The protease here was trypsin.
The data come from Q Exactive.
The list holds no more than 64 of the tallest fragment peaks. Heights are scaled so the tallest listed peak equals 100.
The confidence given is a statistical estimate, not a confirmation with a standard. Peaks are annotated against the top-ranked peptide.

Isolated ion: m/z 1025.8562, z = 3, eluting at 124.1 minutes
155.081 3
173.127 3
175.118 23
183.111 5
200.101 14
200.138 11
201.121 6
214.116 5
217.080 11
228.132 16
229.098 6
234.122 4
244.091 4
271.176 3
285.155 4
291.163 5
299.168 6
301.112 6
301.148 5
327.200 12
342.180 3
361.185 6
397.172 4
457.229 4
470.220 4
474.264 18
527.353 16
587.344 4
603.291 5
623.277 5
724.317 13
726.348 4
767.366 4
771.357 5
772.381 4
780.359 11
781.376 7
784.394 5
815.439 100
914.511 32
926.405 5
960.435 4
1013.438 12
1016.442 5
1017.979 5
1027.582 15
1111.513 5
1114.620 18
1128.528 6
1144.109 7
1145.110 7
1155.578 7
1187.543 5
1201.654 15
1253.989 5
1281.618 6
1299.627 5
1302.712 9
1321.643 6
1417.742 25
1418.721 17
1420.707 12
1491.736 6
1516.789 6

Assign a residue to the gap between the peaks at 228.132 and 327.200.
The residue mass of valine (V) is 99.068, which matches the gap of 99.068.

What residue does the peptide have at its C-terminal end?
Arginine, symbol R.

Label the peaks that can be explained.
815.439 (y7), 914.511 (y8), 1417.742 (y13), 175.118 (y1), 1114.620 (y10), 474.264 (y4), 228.132 (b2), 1027.582 (y9), 1201.654 (y11), 327.200 (b3), 217.080 (int. DT), 200.138 (a2), 1302.712 (y12), 1516.789 (y14), 229.098 (int. PM), 1128.528 (b10), 301.112 (int. NEG), 1281.618 (b12-NH3), 201.121 (int. SL), 361.185 (int. NFV), 214.116 (int. VN), 784.394 (b7), 301.148 (int. VNS), 1111.513 (b10-NH3), 183.111 (int. SL-H2O), 587.344 (y5), 767.366 (b7-NH3), 244.091 (int. NE), 285.155 (int. GLN), 457.229 (y4-NH3), 173.127 (int. SL-CO), 342.180 (int. PMI)

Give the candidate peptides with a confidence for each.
{"QVVNSQQTNEGLNFVDTSSLVPMIAIDR": 0.99}

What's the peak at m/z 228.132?
At m/z 228.132 the ion is b2, which denotes the first 2 residues (QV), charge 1+.

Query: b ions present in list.
b2, b3, b7 and b10.

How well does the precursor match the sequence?
m/z calculated: 1025.8520. Resulting error: +4.1 ppm.